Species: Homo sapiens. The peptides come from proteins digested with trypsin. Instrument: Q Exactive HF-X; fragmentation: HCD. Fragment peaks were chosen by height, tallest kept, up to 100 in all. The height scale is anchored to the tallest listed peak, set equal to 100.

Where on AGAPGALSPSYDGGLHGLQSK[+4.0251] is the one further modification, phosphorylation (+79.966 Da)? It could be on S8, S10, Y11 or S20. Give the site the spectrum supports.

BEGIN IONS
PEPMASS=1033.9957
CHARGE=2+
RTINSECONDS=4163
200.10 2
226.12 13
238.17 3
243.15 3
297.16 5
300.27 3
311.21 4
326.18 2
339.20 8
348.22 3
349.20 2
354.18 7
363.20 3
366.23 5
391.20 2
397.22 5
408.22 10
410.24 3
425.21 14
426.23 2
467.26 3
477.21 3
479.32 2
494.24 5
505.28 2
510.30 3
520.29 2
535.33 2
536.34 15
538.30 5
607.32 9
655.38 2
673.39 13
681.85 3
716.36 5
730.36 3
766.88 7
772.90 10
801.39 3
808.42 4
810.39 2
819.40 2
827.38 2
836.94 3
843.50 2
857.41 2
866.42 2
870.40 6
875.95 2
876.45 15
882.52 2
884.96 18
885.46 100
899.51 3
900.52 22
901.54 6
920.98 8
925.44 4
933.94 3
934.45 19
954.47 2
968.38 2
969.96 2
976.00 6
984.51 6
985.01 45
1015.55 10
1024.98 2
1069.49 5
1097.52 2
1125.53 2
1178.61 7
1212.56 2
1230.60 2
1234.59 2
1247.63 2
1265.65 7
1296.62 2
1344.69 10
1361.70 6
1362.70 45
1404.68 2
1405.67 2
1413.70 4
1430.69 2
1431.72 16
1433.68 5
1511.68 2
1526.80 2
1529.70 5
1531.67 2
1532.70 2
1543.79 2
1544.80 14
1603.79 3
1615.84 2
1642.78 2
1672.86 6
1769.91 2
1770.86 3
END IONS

It is on S8, making the peptide AGAPGALS[+79.9663]PSYDGGLHGLQSK[+4.0251]. Modification at S8 explains y13++ at 681.85, y12 at 1265.65 and y13 at 1362.70; modification at S10 does not. y11 at 1178.61, y12 at 1265.65 and y13 at 1362.70 will fit S8 but will not fit Y11. The evidence from y5 at 536.34, y9 at 900.52 and y13 at 1362.70 fits S8 and not S20.

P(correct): 99%
Fragment matches: b3 = 200.10, GAP internal = 226.12, y2 = 238.17, b4 = 297.16, a5 = 326.18, PGAL internal = 339.20, y3-H2O = 348.22, y3-NH3 = 349.20, b5 = 354.18, y3 = 366.23, a6 = 397.22, b6 = 425.21, y4 = 479.32, a7 = 510.30, b7-H2O = 520.29, y5 = 536.34, b7 = 538.30, b8-H3PO4 = 607.32, y6-H2O = 655.38, y6 = 673.39, y13++ = 681.85, y14-H3PO4++ = 716.36, y15-H3PO4++ = 772.90, y16-H3PO4++ = 808.42, y17-H3PO4++ = 836.94, y8 = 843.50, y16++ = 857.41, b19-H3PO4++ = 866.42, y9-H2O = 882.52, y18-H3PO4++ = 885.46, y9 = 900.52, y19-H3PO4++ = 920.98, y18-H2O++ = 925.44, y18++ = 934.45, b11-H3PO4 = 954.47, parent-H3PO4++ = 985.01, y10 = 1015.55, parent-H2O++ = 1024.98, b12-H3PO4 = 1069.49, y11 = 1178.61, y12-H2O = 1247.63, y12 = 1265.65, b15-H3PO4 = 1296.62, y13-H2O = 1344.69, y13 = 1362.70, y14-H3PO4 = 1431.72, b16-H3PO4 = 1433.68, y14-H2O = 1511.68, y14 = 1529.70, b16 = 1531.67, y15-H3PO4 = 1544.80, b18-H3PO4 = 1603.79, y16-H3PO4 = 1615.84, y15 = 1642.78, y17-H3PO4 = 1672.86, y18-H3PO4 = 1769.91